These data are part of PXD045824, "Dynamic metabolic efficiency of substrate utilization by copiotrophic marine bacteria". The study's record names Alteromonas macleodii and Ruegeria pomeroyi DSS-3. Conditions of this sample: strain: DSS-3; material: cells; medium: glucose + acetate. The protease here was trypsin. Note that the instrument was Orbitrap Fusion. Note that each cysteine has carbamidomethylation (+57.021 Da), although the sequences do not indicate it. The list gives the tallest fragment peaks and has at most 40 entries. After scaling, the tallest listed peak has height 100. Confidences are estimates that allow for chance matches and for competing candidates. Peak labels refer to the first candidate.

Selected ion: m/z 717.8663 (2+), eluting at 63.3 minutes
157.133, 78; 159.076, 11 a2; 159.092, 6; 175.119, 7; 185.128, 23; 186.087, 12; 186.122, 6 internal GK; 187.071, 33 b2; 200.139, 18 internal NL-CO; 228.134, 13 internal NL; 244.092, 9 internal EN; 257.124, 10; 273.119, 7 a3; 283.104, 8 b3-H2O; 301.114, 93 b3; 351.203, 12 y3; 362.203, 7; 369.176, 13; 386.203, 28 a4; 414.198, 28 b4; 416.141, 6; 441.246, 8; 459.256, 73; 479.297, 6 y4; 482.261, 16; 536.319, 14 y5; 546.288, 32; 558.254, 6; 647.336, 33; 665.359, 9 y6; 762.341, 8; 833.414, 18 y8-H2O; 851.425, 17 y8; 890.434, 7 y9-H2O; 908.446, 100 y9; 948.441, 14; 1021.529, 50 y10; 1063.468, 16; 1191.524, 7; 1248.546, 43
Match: GENLLGGEEGKGFK (0.99)
Modifications: none
Theoretical neutral mass: 1433.7151 Da
Error: +2.1 ppm
Intensity explained: 54%
Backbone bonds with an ion: 9 of 13
Protein match: Isobutyryl-CoA dehydrogenase (SPO0693, Q5LVK7)
Position in protein: 405-418
Taxon: Ruegeria pomeroyi
Precursor neutral mass: 1433.718 Da